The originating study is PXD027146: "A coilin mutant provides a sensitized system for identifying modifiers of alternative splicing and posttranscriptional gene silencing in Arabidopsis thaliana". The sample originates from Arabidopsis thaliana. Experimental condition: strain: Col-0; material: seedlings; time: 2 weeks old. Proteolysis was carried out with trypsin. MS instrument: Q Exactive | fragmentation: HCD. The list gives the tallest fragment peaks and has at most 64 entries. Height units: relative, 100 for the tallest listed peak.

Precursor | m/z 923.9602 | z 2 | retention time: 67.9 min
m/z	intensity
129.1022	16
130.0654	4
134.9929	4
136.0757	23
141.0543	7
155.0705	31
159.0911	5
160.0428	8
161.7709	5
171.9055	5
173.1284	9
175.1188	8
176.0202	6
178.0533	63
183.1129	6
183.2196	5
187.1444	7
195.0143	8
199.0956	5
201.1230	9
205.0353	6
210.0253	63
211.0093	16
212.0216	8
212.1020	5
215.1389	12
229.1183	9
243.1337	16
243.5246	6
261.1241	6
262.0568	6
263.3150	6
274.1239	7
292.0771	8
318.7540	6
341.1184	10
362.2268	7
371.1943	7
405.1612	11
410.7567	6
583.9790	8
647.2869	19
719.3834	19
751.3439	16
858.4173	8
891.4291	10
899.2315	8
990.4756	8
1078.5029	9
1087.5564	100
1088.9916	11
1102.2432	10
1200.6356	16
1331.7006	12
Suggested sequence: IEIC(+57.02)MLPVGDGITIC(+57.02)R (prob. 90%)
Calculated mass: 1845.9151 Da
Explained intensity: 31%
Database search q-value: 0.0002
Measured neutral mass: 1845.906 Da
Stretches of unproven order: I1-E2, I3-M5, P7-V8, G9-D10, G11-C15
Assignments: 175.1188 y1 | 719.3834 y6 | 891.4291 y8 | 1087.5564 y10 | 1200.6356 y11 | 243.1337 b2 | 647.2869 b5 | 858.4173 y15-H2O++ | 215.1389 a2 | 405.1612 int. IC(+57.02)M